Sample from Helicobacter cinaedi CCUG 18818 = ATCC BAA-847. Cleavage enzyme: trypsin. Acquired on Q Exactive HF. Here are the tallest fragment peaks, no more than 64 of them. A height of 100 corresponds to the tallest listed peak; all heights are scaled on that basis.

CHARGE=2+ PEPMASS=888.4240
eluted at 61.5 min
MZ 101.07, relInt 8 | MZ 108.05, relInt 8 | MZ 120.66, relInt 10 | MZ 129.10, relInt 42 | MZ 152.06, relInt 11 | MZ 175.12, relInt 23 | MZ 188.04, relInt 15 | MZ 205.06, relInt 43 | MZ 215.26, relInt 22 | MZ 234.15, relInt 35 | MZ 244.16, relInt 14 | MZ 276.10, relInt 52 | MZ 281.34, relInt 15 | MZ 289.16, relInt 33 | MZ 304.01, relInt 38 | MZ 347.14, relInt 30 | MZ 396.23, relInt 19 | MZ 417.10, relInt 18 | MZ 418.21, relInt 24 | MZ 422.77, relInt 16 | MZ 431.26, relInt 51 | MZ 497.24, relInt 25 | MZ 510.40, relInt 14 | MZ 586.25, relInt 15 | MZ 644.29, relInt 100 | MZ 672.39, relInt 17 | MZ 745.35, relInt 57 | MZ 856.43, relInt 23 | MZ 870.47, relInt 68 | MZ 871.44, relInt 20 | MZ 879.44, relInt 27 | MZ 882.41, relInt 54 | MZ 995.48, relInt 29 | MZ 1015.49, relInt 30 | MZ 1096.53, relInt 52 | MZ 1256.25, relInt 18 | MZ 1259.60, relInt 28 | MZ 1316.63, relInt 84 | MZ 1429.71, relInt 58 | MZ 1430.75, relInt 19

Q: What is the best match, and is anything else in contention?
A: GM[Oxidation]AALGYTLHTPEENR (secure)

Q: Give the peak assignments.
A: y5 644.29; y11 1316.63; y12 1429.71; y6 745.35; y7 882.41; b3 276.10; y9 1096.53; b2 205.06; y2 289.16; b4 347.14; y8 995.48; y10 1259.60; y3 418.21; y1 175.12; parent-CH4SO^2 856.43; b5-CH4SO 396.23

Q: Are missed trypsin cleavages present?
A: Zero missed sites.

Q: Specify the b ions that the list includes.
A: b2, b3 and b4.